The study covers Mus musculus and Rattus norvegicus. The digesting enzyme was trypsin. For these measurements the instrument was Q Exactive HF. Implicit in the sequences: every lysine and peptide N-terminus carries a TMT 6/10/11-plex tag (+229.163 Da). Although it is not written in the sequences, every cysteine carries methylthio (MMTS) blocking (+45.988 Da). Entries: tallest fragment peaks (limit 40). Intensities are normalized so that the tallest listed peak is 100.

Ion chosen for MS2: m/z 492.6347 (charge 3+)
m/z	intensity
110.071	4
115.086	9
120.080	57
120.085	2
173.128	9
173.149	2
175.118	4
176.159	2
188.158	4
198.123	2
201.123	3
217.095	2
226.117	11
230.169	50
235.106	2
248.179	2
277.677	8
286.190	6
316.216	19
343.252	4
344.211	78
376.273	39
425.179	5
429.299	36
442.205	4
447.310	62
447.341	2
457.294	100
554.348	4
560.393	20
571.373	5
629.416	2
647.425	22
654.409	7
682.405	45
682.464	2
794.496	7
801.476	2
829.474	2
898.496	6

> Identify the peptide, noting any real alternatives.
NIPQFSLAK (firm)

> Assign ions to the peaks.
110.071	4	none
115.086	9	none
120.080	57	imm. F
120.085	2	none
173.128	9	int(SL-CO)
173.149	2	none
175.118	4	none
176.159	2	none
188.158	4	none
198.123	2	int(PQ-CO)
201.123	3	int(SL)
217.095	2	int(FS-H2O)
226.117	11	int(PQ)
230.169	50	whole tag
235.106	2	int(FS)
248.179	2	none
277.677	8	none
286.190	6	none
316.216	19	a1
343.252	4	none
344.211	78	b1
376.273	39	y1
425.179	5	none
429.299	36	a2
442.205	4	none
447.310	62	y2
447.341	2	none
457.294	100	b2
554.348	4	b3
560.393	20	y3
571.373	5	none
629.416	2	y4-H2O
647.425	22	y4
654.409	7	a4
682.405	45	b4
682.464	2	none
794.496	7	y5
801.476	2	a5
829.474	2	b5
898.496	6	b6-H2O

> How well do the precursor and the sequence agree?
The calculated m/z equals 492.6377; accordingly, the error equals -6.1 ppm.

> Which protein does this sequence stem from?
AFG1-like ATPase (Afg1l, Q3V384, Mus musculus), residues 375 to 383 (shared; other genes: 2).

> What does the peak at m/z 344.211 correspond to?
Peak m/z 344.211 -> b1: the first residue (N), charge 1+.

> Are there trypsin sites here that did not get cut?
There are none.